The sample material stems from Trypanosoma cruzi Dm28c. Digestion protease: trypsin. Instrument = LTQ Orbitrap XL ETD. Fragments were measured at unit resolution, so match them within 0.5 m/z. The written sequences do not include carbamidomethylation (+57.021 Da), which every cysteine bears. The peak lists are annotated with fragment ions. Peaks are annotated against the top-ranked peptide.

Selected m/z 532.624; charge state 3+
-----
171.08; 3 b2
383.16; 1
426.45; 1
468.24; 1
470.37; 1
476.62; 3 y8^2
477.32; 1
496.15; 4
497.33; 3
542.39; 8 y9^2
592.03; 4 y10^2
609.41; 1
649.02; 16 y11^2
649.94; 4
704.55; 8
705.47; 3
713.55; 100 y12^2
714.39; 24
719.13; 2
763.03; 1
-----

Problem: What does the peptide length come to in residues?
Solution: The peptide has 14 residues.

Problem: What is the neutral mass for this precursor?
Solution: 1594.850 Da = 3 × (m/z − 1.00728).

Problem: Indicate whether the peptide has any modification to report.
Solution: Modifications to report: none.

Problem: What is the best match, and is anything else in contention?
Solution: AVENVMTELLLHAR [very high, 99%]

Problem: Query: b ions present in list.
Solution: b2.

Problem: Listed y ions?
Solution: y8, y9, y10, y11 and y12.